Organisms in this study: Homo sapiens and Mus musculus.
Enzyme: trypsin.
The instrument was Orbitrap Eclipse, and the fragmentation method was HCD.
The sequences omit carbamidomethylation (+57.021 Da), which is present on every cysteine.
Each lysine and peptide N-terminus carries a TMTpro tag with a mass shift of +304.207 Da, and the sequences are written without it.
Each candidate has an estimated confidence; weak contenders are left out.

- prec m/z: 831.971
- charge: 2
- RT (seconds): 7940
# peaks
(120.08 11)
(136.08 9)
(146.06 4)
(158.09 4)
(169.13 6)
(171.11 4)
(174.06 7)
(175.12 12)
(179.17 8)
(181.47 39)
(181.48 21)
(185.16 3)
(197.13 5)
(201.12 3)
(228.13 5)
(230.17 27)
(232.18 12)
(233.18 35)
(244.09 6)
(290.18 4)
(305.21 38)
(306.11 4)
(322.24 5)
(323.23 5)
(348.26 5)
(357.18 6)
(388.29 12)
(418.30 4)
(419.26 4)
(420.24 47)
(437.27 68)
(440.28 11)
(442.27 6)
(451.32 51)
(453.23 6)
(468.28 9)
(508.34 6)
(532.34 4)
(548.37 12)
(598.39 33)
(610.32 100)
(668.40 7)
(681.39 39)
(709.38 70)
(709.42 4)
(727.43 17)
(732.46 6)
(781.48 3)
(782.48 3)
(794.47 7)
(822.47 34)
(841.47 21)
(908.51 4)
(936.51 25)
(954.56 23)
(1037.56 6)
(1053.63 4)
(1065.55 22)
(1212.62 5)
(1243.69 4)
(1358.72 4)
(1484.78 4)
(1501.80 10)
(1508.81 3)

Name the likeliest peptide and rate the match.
{"DW[+3.9949]VLNEFK": "fairly confident"}

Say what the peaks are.
y1 +K 451.32 | y2 +F 598.39 | y3 +E 727.43 | y4 +N 841.47 | y5 +L 954.56 | y6 +V 1053.63 | y7 +W[+3.9949] 1243.69 | b1 +D 420.24 | b2 +W[+3.9949] 610.32 | b3 +V 709.38 | b4 +L 822.47 | b5 +N 936.51 | b6 +E 1065.55 | b7 +F 1212.62 | y3-H2O 709.42 | a3 681.39 | a4 794.47 | a5 908.51 | a6 1037.56 | LN internal 228.13 | NE internal 244.09 | LNE internal 357.18 | Imm-F 120.08 | intact tag 305.21

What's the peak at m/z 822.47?
The signal at m/z 822.47 corresponds to b4, namely the first 4 residues (DWVL), charge 1+.

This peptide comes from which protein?
Probable ATP-dependent RNA helicase DDX5 (DDX5, P17844, Homo sapiens), residues 381 to 388 (not unique: other genes encoding it, 1).

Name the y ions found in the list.
y1, y2, y3, y4, y5, y6 and y7.